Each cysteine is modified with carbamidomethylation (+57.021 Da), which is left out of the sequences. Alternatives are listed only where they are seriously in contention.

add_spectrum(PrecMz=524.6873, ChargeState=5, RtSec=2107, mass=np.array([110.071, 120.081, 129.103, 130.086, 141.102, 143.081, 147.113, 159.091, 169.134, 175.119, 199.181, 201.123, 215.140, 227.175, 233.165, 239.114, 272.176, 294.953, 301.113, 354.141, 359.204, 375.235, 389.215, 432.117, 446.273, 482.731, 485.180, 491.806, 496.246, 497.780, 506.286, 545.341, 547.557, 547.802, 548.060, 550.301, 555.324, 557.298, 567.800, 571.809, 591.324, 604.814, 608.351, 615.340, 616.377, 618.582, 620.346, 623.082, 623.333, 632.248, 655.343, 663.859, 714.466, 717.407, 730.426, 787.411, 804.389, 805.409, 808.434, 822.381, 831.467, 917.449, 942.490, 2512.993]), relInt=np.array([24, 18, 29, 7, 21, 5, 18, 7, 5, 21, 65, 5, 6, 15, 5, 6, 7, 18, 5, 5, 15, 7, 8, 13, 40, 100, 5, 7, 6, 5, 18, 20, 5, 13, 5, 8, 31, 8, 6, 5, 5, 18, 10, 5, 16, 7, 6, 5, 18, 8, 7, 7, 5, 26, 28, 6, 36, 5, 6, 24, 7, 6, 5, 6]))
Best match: IWDVRTKASVHTLSGHTNAVATVR
Certainty: 90%
Elemental formula: C114H187N37O34
Calculated monoisotopic mass: 2618.4041 Da
Error: -1.5 ppm
Bonds covered: 8 of 23
Protein match: Pleiotropic regulator 1 (PLRG1, O43660)
Protein positions: 314-337
Fragment assignments: 175.119 -> y1 | 375.235 -> y3 | 446.273 -> y4 | 545.341 -> y5 | 616.377 -> y6 | 730.426 -> y7 | 831.467 -> y8 | 663.859 -> y13++ | 655.343 -> y13-NH3++ | 272.176 -> a2 | 110.071 -> H immonium | 159.091 -> W immonium

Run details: Source species: Homo sapiens. Protein digestion was performed with trypsin. Fragmentation used: HCD.